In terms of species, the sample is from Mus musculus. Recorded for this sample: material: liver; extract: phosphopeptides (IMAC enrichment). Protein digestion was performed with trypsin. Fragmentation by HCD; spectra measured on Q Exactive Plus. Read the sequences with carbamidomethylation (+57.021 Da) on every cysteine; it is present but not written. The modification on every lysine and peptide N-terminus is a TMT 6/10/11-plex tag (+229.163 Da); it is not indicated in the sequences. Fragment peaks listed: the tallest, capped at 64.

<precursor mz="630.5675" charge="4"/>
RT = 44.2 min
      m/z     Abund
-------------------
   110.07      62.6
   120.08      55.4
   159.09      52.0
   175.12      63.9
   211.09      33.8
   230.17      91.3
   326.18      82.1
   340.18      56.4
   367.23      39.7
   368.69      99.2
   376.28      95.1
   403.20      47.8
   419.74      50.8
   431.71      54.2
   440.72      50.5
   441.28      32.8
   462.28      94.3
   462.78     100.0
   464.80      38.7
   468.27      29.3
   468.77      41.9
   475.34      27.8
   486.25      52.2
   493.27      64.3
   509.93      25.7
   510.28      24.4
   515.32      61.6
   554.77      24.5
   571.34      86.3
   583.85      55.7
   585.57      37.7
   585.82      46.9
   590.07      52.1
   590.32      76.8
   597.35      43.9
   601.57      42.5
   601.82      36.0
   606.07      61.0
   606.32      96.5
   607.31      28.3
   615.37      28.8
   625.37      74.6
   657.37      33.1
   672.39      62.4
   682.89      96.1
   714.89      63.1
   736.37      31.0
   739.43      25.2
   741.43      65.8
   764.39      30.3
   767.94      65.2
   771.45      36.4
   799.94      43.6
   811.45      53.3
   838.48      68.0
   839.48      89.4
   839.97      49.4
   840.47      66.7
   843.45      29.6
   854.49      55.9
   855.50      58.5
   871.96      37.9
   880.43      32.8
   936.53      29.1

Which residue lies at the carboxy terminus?
Arginine [R].

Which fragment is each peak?
110.07 immonium H, 159.09 immonium W, 175.12 y1, 230.17 intact tag, 340.18 b4-H3PO4 2+, 367.23 b1, 368.69 b5-H3PO4 2+, 440.72 b7-H3PO4 2+, 464.80 y5 2+, 493.27 b3-H3PO4, 515.32 y6 2+, 554.77 b9-H3PO4 2+, 571.34 y4, 583.85 y7 2+, 606.07 precursor-H3PO4 4+, 606.32 precursor-H3PO4 4+ M+1, 625.37 y8-CH4SO 2+, 657.37 y8 2+, 682.89 y9-CH4SO 2+, 714.89 y9 2+, 767.94 y11-CH4SO 2+, 799.94 y11 2+, 811.45 y12-CH4SO 2+, 839.97 y13-CH4SO 2+, 840.47 y13-CH4SO 2+ M+1, 843.45 y12 2+, 871.96 y13 2+, 880.43 b7-H3PO4

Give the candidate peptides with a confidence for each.
  HGS[Phospho]WGSGLDM[Oxidation]HTKPWIR, 98%

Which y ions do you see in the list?
y1, y4, y5, y6, y7, y8, y9, y11, y12 and y13.